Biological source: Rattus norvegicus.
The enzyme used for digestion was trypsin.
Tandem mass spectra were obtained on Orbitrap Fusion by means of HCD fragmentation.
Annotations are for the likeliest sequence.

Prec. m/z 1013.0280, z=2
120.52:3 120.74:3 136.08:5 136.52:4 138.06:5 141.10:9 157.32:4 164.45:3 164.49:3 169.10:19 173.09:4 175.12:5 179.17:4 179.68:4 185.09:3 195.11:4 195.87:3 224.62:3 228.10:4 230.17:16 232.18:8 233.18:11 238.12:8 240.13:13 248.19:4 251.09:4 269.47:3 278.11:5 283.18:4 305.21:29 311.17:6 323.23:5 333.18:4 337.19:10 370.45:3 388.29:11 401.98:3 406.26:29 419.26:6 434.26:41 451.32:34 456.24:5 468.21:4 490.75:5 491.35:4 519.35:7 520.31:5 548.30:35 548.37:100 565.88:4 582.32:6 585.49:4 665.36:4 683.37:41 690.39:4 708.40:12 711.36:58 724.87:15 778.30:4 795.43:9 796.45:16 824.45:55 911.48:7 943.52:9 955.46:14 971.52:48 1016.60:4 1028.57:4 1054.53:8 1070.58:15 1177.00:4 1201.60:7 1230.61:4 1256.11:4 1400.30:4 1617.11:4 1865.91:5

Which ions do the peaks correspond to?
136.08 [immonium Y]; 278.11 [internal NY]; 305.21 [intact tag]; 406.26 [a1]; 434.26 [b1]; 451.32 [y1]; 520.31 [a2]; 548.30 [b2]; 548.37 [y2]; 683.37 [a3]; 690.39 [y3-H2O]; 708.40 [y3]; 711.36 [b3]; 795.43 [y4]; 796.45 [a4]; 824.45 [b4]; 943.52 [a5]; 955.46 [y5]; 971.52 [b5]; 1054.53 [y6]; 1070.58 [b6]; 1201.60 [y7]; 1230.61 [b7]

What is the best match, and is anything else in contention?
(tmtpro)-ENYLFVC(cam)SC(cam)PK(tmtpro)
Confidence: 0.99

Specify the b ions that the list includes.
b1, b2, b3, b4, b5, b6 and b7.